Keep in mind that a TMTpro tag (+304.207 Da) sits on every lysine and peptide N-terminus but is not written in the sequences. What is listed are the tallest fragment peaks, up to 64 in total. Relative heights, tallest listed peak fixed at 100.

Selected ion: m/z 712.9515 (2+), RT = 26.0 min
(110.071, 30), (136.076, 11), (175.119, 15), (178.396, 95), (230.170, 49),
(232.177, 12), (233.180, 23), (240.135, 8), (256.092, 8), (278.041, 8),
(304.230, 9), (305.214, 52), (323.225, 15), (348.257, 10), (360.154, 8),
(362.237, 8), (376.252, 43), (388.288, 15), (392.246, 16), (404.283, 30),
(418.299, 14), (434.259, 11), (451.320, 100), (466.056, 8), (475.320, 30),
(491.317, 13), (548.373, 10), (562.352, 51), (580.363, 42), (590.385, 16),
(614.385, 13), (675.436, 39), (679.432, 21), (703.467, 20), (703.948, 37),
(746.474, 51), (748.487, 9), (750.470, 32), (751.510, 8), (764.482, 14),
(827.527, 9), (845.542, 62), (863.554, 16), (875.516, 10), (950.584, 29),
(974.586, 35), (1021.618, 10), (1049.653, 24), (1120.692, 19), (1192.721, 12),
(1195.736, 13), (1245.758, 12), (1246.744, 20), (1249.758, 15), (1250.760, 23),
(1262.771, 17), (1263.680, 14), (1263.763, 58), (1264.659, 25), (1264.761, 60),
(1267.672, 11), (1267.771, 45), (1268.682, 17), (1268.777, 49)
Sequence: AVSLAVEK, almost certain
Modifications: only the fixed ones | Formula: C52[13C]14H115N11[15N]4O18 | Monoisotopic mass: 1423.8896 Da | Error: -0.8 ppm | Share of listed intensity explained: 42% | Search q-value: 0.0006 | Protein: T-complex protein 1 subunit eta (CCT7, P42943) | Precursor neutral mass: 1423.888 Da | Residues the ladder does not order: none
Interpreted peaks: tag ion (305.21); a1 (348.26); b1 (376.25); y1 (451.32); b2 (475.32); b3 (562.35); y2 (580.36); b4 (675.44); y3 (679.43); prec-H2O²⁺ (703.95); b5 (746.47); y4 (750.47); b6-H2O (827.53); b6 (845.54); y5 (863.55); y6 (950.58); b7 (974.59); y7 (1049.65)

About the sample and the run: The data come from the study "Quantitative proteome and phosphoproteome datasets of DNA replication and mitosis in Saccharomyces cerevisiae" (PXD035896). The sample comes from Saccharomyces cerevisiae. Sample conditions: strain: W303; material: cells; genotype: wild type; medium: YEPD (yeast extract, peptone, glucose); method: TMT isobaric labelling. Protease used: trypsin. Fragmentation was carried out by HCD.